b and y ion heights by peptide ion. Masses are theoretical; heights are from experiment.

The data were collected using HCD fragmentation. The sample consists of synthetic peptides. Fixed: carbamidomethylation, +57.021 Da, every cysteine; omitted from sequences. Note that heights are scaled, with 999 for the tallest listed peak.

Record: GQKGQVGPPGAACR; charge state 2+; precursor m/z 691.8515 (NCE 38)
BEGIN PEAKS
175.119 / 130 y_1
186.087 / 204 b_2
314.182 / 96 b_3
599.311 / 146 y_12 2+
631.298 / 104 y_6
728.351 / 463 y_7
785.372 / 999 y_8
884.441 / 443 y_9
1012.499 / 120 y_10
1069.521 / 586 y_11
END PEAKS

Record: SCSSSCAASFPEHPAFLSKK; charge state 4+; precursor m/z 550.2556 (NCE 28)
BEGIN PEAKS
147.113 / 77 y_1
248.070 / 95 b_2
275.208 / 9 y_2
335.102 / 52 b_3
362.240 / 27 y_3
385.217 / 61 y_10 3+
395.745 / 14 y_7 2+
422.134 / 32 b_4
434.240 / 46 y_11 3+
464.274 / 76 y_8 2+
475.324 / 13 y_4
509.166 / 29 b_5
528.795 / 26 y_9 2+
577.322 / 999 y_10 2+
650.856 / 294 y_11 2+
650.984 / 18 y_18 3+
669.197 / 99 b_6
694.372 / 580 y_12 2+
729.891 / 331 y_13 2+
740.234 / 104 b_7
765.409 / 181 y_14 2+
790.482 / 204 y_7
811.271 / 17 b_8
845.424 / 14 y_15 2+
927.541 / 58 y_8
1056.584 / 12 y_9
1153.636 / 83 y_10
END PEAKS

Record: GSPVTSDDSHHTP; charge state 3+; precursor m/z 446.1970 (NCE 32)
BEGIN PEAKS
116.071 / 999 y_1
145.061 / 295 b_2
217.118 / 157 y_2
448.181 / 124 y_8 2+
498.704 / 222 y_9 2+
548.239 / 164 y_10 2+
693.295 / 126 y_6
808.322 / 89 y_7
895.354 / 115 y_8
996.402 / 93 y_9
END PEAKS